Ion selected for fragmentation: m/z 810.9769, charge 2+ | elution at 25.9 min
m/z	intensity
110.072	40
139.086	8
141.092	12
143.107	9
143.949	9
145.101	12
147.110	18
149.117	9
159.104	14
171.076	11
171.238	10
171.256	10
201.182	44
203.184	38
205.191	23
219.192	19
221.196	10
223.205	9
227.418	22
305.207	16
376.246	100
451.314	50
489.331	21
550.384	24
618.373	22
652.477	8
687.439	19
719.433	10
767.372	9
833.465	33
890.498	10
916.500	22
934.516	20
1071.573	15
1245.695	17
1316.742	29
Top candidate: [iTRAQ8plex]-ALETNTHVK[iTRAQ8plex]
ID confidence: near certain
Modifications: an iTRAQ 8-plex tag on the N-terminus and an iTRAQ 8-plex tag on K9 | Molecular formula: C57[13C]14H121N19[15N]2O21 | Calculated mass: 1619.9456 Da | Error: -3.9 ppm | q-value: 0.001 | Observed mass: 1619.939 Da
Fragment assignments:
110.072	40	imm(H)
139.086	8	unassigned
141.092	12	unassigned
143.107	9	unassigned
143.949	9	unassigned
145.101	12	unassigned
147.110	18	unassigned
149.117	9	unassigned
159.104	14	unassigned
171.076	11	unassigned
171.238	10	unassigned
171.256	10	unassigned
201.182	44	unassigned
203.184	38	unassigned
205.191	23	unassigned
219.192	19	unassigned
221.196	10	unassigned
223.205	9	unassigned
227.418	22	unassigned
305.207	16	unassigned
376.246	100	b1
451.314	50	y1
489.331	21	b2
550.384	24	y2
618.373	22	b3
652.477	8	unassigned
687.439	19	y3
719.433	10	b4
767.372	9	unassigned
833.465	33	b5
890.498	10	unassigned
916.500	22	b6-H2O
934.516	20	b6
1071.573	15	b7
1245.695	17	y8
1316.742	29	unassigned

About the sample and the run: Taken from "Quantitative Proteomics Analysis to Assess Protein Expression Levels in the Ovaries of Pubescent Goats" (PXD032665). Source species: Capra hircus. Experimental condition: strain: Anhui white goat; material: ovary; itraq mix: prepubertal and pubertal ovaries. The protease here was trypsin. The mass spectrometer used for acquisition was Q Exactive HF.